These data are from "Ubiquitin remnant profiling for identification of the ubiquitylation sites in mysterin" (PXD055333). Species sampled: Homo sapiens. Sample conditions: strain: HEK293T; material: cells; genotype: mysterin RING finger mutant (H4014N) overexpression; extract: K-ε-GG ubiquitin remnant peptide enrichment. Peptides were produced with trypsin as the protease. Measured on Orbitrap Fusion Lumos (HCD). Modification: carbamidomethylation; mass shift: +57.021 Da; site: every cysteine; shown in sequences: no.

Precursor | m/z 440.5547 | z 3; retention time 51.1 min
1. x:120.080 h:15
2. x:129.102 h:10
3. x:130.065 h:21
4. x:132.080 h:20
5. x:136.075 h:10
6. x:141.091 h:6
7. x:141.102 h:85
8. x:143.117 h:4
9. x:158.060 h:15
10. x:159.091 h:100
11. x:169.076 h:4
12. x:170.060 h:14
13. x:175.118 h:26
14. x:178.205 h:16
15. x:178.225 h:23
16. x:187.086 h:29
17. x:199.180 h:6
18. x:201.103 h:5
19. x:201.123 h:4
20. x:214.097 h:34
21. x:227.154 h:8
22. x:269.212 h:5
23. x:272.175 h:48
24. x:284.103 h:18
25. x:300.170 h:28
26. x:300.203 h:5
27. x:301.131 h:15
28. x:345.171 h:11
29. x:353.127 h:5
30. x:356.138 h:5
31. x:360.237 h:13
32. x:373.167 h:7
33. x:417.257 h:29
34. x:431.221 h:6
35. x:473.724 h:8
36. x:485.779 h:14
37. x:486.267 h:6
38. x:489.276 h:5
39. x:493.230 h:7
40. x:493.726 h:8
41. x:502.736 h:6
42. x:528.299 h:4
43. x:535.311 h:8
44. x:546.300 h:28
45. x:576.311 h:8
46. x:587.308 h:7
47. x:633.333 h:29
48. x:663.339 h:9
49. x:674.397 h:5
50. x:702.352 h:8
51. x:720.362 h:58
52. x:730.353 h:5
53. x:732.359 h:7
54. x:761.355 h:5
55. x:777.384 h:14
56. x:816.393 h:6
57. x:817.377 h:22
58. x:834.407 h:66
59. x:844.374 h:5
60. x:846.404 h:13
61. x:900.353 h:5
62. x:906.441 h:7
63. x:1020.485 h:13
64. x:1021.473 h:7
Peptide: LWWNSSEK(gg)R
Estimated probability: 99%
Mods: a diglycine remnant of ubiquitin on K8
Molecular formula: C59H86N18O17
From protein: E3 ubiquitin-protein ligase listerin (LTN1, O94822)
Position in protein: 1581-1589
Neutral mass: 1318.642 Da
Stretches of unproven order: L1-W2
Assigned peaks:
* 159.091 = imm W
* 175.118 = y1
* 272.175 = a2
* 300.170 = b2
* 301.131 = internal WN
* 345.171 = internal WW-CO
* 373.167 = internal WW
* 417.257 = y2
* 546.300 = y3
* 633.333 = y4
* 702.352 = y5-H2O
* 720.362 = y5
* 816.393 = y6-H2O
* 817.377 = y6-NH3
* 834.407 = y6
* 1020.485 = y7